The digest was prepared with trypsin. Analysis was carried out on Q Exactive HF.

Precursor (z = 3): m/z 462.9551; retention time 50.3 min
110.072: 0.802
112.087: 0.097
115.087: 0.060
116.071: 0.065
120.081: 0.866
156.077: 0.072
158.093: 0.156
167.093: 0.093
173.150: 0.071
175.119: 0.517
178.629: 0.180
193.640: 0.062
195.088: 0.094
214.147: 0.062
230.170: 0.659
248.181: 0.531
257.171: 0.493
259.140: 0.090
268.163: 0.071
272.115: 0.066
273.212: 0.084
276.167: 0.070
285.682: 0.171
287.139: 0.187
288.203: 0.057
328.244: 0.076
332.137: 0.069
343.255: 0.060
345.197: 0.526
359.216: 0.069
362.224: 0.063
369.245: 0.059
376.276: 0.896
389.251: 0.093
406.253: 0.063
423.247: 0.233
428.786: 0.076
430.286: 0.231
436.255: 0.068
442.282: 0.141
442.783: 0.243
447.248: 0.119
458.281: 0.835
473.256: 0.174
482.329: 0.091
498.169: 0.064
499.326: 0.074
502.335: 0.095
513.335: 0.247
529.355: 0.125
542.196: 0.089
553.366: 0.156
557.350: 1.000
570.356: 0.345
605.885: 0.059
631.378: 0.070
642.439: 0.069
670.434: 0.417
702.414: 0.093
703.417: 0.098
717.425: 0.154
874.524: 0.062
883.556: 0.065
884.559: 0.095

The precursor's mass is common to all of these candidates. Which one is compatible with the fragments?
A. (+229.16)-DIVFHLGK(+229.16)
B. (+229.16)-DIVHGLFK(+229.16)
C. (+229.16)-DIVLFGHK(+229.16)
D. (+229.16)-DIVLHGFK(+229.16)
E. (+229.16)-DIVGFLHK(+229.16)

Final answer: C, (+229.16)-DIVLFGHK(+229.16).

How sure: confident
Peaks accounted for: 557.350 b(3) | 376.276 y(1) | 120.081 imm. F | 458.281 b(2) | 110.072 imm. H | 230.170 intact tag | 345.197 b(1) | 257.171 y(2)++ | 670.434 b(4) | 570.356 y(3) | 513.335 y(2) | 430.286 a(2) | 285.682 y(3)++ | 717.425 y(4) | 529.355 a(3) | 195.088 GH internal | 167.093 GH-CO internal | 359.216 y(4)++ | 642.439 a(4) | 874.524 b(6)
Further peaks fit a co-eluting peptide: (+229.16)-RLAIAEIITR, charge 3, m/z 462.30; its peaks: 175.119 y(1) | 276.167 y(2) | 389.251 y(3) | 502.335 y(4) | 631.378 y(5) | 702.414 y(6) | 883.556 b(6)